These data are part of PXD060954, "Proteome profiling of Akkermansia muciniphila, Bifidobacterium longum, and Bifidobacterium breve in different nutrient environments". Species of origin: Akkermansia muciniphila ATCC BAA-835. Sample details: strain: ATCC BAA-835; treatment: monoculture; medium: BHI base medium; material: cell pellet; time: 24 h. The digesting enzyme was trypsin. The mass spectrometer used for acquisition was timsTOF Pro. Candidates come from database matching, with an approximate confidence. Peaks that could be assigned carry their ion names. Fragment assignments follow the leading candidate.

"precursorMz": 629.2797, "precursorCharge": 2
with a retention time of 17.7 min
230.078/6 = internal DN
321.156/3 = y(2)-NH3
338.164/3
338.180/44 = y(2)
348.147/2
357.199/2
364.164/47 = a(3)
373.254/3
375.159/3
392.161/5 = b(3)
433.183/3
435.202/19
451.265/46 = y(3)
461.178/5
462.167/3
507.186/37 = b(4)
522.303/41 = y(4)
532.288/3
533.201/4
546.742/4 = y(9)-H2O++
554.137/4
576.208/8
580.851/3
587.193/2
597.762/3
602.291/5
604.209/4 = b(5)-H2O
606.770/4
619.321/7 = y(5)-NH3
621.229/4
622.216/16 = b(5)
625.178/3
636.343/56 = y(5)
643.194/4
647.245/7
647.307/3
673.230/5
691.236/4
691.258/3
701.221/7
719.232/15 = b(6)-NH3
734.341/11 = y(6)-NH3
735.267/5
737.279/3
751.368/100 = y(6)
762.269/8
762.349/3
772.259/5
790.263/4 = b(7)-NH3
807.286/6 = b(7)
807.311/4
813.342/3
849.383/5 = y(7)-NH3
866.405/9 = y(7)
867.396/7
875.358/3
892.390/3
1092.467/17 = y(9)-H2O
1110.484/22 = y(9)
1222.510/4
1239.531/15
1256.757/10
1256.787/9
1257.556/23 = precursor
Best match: FN[Ammonia-loss]FDDNALYR
Certainty: 0.70
Observed mass: 1256.545 Da